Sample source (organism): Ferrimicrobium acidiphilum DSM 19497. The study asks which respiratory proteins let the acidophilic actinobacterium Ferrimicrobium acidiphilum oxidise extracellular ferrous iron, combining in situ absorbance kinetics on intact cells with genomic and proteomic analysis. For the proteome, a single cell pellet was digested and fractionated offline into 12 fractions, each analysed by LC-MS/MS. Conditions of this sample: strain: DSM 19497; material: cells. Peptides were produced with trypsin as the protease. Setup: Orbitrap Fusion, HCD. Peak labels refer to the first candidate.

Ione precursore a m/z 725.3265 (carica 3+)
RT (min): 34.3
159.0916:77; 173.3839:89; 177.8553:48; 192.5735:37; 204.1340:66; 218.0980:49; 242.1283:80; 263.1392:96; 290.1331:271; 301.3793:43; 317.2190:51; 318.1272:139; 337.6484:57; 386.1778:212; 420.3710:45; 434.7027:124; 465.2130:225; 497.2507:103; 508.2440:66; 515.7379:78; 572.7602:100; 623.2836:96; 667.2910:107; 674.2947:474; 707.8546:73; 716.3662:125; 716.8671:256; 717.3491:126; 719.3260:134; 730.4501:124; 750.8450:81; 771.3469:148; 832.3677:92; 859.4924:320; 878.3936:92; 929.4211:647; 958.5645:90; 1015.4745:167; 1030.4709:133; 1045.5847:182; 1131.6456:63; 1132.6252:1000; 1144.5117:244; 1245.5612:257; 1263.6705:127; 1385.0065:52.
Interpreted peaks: y(2) +PF at 263.1392, y(4) +PH at 497.2507, y(6) +GY at 717.3491, y(7) +D at 832.3677, y(8) +P at 929.4211, y(8)++ at 465.2130, y(9) +T at 1030.4709, y(9)++ at 515.7379, y(13)++ at 750.8450, b(5) at 674.2947, b(5)++ at 337.6484, b(6) +P at 771.3469, b(6)++ at 386.1778, b(7)++ +P at 434.7027, b(8) +F at 1015.4745, b(8)++ at 508.2440, b(9) +E at 1144.5117, b(9)++ at 572.7602, b(10) +T at 1245.5612, b(10)++ at 623.2836, prec-H2O+++ at 719.3260
Proposed peptide: C(cam)RVEEPPFETPDGYPHPF
Assignment confidence: 0.99
Calculated monoisotopic mass: 2172.9575 Da
Precursor mass error: +0.1 ppm
Backbone bonds with an ion: 10 of 17
Protein's organism: Ferrimicrobium acidiphilum
Cleavage: one end was not made by the enzyme
Order not fixed by the main ion series: C1-E5, G13-Y14, P15-H16, P17-F18